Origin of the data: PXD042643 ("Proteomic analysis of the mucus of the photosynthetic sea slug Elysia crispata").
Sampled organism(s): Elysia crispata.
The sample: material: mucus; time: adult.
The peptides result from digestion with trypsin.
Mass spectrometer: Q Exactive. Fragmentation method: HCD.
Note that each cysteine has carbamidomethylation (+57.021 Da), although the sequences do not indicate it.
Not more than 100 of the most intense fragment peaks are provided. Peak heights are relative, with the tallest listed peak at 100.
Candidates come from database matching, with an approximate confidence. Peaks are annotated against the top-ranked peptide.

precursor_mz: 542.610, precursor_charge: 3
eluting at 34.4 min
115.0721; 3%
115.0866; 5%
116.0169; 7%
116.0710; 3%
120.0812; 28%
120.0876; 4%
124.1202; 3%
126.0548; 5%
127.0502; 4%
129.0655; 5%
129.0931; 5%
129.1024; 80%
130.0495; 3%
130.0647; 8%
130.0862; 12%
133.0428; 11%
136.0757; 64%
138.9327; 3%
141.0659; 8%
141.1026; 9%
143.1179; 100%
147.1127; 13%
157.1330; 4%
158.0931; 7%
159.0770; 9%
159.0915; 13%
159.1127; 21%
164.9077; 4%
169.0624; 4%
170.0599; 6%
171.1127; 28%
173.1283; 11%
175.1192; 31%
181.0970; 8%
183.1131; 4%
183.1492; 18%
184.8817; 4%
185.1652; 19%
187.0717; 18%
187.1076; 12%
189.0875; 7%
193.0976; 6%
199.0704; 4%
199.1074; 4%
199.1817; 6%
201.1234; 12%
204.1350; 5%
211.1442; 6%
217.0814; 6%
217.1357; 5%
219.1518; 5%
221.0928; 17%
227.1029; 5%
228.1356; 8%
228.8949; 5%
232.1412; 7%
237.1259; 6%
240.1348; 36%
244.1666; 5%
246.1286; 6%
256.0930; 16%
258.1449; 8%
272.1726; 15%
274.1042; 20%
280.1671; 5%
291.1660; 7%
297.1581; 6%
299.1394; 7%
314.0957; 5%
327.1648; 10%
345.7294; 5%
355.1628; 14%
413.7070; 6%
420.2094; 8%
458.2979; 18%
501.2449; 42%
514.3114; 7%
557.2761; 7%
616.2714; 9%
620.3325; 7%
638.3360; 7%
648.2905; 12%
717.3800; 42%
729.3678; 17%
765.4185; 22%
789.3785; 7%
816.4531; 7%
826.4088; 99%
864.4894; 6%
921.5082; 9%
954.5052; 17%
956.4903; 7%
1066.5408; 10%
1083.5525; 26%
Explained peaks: 175.1192 y(1) +R | 501.2449 y(3) +YY | 616.2714 y(4) +D | 826.4088 y(6) +PL | 413.7070 y(6)^2 | 954.5052 y(7) +K | 1083.5525 y(8) +E | 171.1127 b(2) +AV | 228.1356 b(3) +G | 158.0931 y(1)-17 | 143.1179 a(2) | 256.0930 int GES-18 | 274.1042 int GES | 136.0757 immonium Y
Peptide: AVGESVEKPLDYYR
Confidence: 99%
Mods: none
Theoretical neutral mass: 1624.8097 Da
Share of listed intensity explained: 37%
Bond coverage: 8 of 13
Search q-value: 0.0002
Source protein: UDP-glucose 4-epimerase (RRG08_002050, A0AAE1DHQ6)
Order not shown by the fragments: A1-V2, E4-V6, P9-L10